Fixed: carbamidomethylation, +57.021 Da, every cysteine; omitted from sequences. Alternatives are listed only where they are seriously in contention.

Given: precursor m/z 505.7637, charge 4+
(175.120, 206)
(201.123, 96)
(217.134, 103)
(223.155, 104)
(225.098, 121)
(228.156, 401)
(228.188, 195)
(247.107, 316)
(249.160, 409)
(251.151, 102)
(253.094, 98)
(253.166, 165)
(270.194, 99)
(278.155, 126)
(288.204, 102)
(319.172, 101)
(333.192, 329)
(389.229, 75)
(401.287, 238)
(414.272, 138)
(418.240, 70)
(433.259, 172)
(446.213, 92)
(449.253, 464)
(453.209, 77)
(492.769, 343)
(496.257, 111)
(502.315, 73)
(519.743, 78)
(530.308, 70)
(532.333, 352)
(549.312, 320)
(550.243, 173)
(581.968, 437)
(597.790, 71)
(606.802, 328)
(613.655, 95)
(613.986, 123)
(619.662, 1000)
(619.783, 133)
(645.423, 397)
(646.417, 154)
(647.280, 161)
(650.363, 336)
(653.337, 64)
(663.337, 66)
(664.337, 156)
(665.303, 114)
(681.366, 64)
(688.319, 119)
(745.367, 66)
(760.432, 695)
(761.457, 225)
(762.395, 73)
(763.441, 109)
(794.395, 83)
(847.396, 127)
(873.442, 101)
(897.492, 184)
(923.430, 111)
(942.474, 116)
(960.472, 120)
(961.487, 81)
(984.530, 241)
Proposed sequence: YLRPYDDISHDLMLLR 0.99
Calculated mass: 2019.0248 Da
Explained intensity: 56%
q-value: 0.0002
From protein: Kallikrein-1E2 (KLK1E2, Q6H321)
Position in protein: 110-125
Neutral mass: 2019.026 Da
Stretches of unproven order: none
Fragment ions: y15(3+) (619.662) | y6 (760.432) | y7(2+) (449.253) | y14(3+) (581.968) | a2 (249.160) | y5 (645.423) | y4 (532.333) | y8(2+) (492.769) | y9(2+) (549.312) | y8 (984.530) | y3 (401.287) | y1 (175.120) | y7 (897.492) | b3 (433.259) | y11(2+) (664.337) | int(SH) (225.098) | b11(2+) (688.319) | b7 (923.430) | b3(2+) (217.134) | y2 (288.204) | y2-18 (270.194) | int(HD) (253.094) | int(IS) (201.123) | y13(2+) (794.395) | b7-18(2+) (453.209) | a4 (502.315) | b4 (530.308)

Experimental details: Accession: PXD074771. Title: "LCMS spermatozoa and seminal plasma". Species of origin: Equus caballus. Sample details: material: spermatozoa (semen pellet). The protease here was trypsin. Note that the data were acquired on Q Exactive HF with HCD fragmentation.